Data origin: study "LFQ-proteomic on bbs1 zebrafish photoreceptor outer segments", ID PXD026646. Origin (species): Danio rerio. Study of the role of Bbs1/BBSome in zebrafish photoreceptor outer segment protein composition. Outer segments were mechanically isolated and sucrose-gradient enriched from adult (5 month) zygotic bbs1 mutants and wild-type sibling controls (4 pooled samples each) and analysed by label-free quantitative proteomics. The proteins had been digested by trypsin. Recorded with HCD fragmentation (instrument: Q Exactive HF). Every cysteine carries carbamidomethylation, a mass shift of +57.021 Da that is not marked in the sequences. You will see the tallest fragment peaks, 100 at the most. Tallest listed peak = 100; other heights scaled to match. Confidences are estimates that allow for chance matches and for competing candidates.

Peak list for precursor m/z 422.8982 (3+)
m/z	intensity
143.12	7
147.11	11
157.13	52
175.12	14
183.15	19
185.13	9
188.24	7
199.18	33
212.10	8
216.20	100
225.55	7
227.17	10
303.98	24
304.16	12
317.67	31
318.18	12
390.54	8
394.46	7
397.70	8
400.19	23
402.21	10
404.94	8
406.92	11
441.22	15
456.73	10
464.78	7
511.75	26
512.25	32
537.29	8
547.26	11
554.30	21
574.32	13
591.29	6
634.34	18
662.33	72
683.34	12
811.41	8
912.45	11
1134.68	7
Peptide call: IIQTQELHER
Reliability: very high, 99%
Other candidates: none in contention
Modifications: none; Calculated mass: 1265.6728 Da; Mass error: -0.0 ppm; Bonds covered: 8 of 9; Protein match: Rootletin isoform X1 (crocc, A0AC58IFC5); Protein positions: 499-508; Taxon: Danio rerio; Residues the ladder does not order: none
Annotation: y_1 = 175.12, a_2 = 199.18, y_3-H2O^2 = 212.10, b_2 = 227.17, y_2 = 304.16, y_6-NH3^2 = 397.70, y_3 = 441.22, y_7^2 = 456.73, y_8-H2O^2 = 511.75, y_8-NH3^2 = 512.25, y_4 = 554.30, y_5 = 683.34, y_6 = 811.41, y_7 = 912.45